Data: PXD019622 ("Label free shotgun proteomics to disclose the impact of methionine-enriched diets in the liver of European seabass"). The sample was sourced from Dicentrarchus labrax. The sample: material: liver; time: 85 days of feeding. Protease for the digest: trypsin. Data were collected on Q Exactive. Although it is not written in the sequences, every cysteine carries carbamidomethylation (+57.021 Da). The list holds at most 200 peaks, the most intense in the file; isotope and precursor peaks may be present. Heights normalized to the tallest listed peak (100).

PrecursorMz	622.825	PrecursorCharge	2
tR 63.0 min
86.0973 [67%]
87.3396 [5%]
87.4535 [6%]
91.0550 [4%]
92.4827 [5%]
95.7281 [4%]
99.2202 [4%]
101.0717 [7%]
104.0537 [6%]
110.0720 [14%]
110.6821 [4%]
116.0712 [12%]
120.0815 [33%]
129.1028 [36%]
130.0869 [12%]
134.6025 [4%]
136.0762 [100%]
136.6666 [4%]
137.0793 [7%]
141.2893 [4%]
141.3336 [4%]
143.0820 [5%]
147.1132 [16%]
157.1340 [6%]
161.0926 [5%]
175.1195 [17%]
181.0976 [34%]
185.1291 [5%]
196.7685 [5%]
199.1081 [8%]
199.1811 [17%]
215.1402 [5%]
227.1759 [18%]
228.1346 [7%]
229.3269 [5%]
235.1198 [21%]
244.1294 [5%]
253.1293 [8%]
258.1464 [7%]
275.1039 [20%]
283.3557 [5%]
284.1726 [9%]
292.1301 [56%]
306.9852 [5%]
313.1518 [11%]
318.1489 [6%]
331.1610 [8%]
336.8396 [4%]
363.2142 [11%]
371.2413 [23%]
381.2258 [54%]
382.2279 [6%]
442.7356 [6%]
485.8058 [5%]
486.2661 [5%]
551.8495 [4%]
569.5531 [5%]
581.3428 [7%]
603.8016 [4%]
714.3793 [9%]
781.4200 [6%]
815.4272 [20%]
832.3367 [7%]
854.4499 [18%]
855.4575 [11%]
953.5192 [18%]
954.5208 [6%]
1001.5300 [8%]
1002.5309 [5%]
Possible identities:
1. YQVSWSLPHK (confidence 0.99)
Formula: C59H85N15O15
Share of listed intensity explained: 56%
Cleavages seen: 6 of 9
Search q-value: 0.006
Precursor neutral mass: 1243.635 Da
Residues whose order the peaks leave open: Y1-Q2, S4-W5, S6-L7
Assigned peaks: 147.1132 -> y_1, 284.1726 -> y_2, 381.2258 -> y_3, 581.3428 -> y_5, 854.4499 -> y_7, 953.5192 -> y_8, 292.1301 -> b_2, 129.1028 -> y_1-H2O, 130.0869 -> y_1-NH3, 363.2142 -> y_3-H2O, 275.1039 -> b_2-NH3, 228.1346 -> QV internal, 235.1198 -> PH internal, 86.0973 -> imm(L/I), 101.0717 -> imm(Q), 110.0720 -> imm(H), 136.0762 -> imm(Y), 137.0793 -> imm(Y) isotope, 382.2279 -> y_3 isotope, 855.4575 -> y_7 isotope, 954.5208 -> y_8 isotope